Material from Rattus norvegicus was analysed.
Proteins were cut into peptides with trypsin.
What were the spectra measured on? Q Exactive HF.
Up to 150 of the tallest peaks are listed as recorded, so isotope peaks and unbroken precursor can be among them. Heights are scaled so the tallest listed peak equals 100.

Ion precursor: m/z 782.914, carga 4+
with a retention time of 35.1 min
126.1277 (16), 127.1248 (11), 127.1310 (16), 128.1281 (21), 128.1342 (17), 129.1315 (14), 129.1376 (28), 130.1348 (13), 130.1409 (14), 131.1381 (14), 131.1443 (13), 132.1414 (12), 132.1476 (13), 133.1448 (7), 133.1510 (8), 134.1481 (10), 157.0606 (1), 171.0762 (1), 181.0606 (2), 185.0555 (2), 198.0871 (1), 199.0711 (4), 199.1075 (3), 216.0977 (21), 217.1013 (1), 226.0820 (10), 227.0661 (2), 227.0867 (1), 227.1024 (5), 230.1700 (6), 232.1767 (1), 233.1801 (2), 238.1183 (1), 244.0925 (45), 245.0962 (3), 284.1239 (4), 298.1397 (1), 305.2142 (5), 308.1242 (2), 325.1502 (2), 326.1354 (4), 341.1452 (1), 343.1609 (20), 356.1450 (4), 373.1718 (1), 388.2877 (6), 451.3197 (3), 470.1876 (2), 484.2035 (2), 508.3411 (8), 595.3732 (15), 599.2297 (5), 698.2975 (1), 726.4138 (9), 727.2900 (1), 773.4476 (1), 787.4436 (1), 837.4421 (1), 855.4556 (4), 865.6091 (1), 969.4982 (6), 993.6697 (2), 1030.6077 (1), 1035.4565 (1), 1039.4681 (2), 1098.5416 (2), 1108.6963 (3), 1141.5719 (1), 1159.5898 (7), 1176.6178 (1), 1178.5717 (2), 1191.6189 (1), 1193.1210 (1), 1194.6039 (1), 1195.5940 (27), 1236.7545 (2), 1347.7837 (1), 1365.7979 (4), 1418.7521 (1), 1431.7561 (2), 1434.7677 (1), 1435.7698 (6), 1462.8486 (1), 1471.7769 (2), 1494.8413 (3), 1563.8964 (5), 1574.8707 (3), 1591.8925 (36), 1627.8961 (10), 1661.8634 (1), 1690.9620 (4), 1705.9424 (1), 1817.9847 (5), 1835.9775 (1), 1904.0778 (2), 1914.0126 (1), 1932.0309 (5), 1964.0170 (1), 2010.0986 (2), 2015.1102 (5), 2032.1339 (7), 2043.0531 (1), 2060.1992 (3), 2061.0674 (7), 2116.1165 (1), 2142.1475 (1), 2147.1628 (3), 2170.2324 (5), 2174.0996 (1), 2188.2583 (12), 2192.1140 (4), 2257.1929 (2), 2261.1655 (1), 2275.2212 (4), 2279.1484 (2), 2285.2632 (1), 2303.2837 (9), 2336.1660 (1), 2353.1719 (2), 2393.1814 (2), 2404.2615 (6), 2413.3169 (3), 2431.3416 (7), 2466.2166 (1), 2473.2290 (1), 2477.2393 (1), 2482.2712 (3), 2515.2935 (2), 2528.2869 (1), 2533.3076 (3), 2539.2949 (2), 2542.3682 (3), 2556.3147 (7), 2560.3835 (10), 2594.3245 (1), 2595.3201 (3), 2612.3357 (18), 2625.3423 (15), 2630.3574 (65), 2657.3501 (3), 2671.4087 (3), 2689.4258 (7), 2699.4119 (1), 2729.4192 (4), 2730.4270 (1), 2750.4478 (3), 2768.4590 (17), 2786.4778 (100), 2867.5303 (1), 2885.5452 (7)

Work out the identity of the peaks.
451.3197 is y1 +K(tmtpro); 508.3411 is y2 +G; 595.3732 is y3 +S; 726.4138 is y4 +M; 855.4556 is y5 +E; 969.4982 is y6 +N; 1098.5416 is y7 +E; 1195.5940 is y8 +P; 1627.8961 is y9 +K(tmtpro); 2060.1992 is y10 +K(tmtpro); 1030.6077 is y10^2; 2188.2583 is y11 +Q; 2303.2837 is y12 +D; 2431.3416 is y13 +Q; 2560.3835 is y14 +E; 2689.4258 is y15 +E; 2786.4778 is y16 +P; 2885.5452 is y17 +V; 244.0925 is b2 +NE; 343.1609 is b3 +V; 698.2975 is b6 +PEE; 837.4421 is y5-H2O; 1178.5717 is y8-NH3; 2170.2324 is y11-H2O; 2285.2632 is y12-H2O; 2413.3169 is y13-H2O; 2542.3682 is y14-H2O; 2671.4087 is y15-H2O; 2768.4590 is y16-H2O; 2867.5303 is y17-H2O; 1434.7677 is y17-NH3^2; 226.0820 is b2-H2O; 227.0661 is b2-NH3; 325.1502 is b3-H2O; 326.1354 is b3-NH3; 2142.1475 is b13-H2O; 1193.1210 is b15-H2O^2; 216.0977 is a2; 199.1075 is int. PE-CO; 227.1024 is int. PE; 341.1452 is int. PEN; 356.1450 is int. PEE; 470.1876 is int. PENE; 484.2035 is int. PEEQ; 599.2297 is int. PEEQD; 727.2900 is int. PEEQDQ; 773.4476 is int. K(tmtpro)PEN; 865.6091 is int. K(tmtpro)K(tmtpro); 993.6697 is int. QK(tmtpro)K(tmtpro); 1108.6963 is int. DQK(tmtpro)K(tmtpro); 305.2142 is cleaved tag; 126.1277 is reporter; 127.1248 is reporter; 127.1310 is reporter; 128.1281 is reporter; 128.1342 is reporter; 129.1315 is reporter; 129.1376 is reporter; 130.1348 is reporter; 130.1409 is reporter; 131.1381 is reporter; 131.1443 is reporter; 132.1414 is reporter; 132.1476 is reporter; 133.1448 is reporter; 133.1510 is reporter; 134.1481 is reporter; 217.1013 is a2 iso1; 227.0867 is b2-H2O iso1; 245.0962 is b2 iso1

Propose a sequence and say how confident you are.
NEVPEEQDQK(tmtpro)K(tmtpro)PENEMSGK(tmtpro)
How sure: high

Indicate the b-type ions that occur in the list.
b2, b3 and b6.

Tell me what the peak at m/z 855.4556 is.
m/z 855.4556 is assigned as y5, that is, the last 5 residues (EMSGK), charge 1+.

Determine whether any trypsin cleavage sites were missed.
Number missed: 1, directly after K10.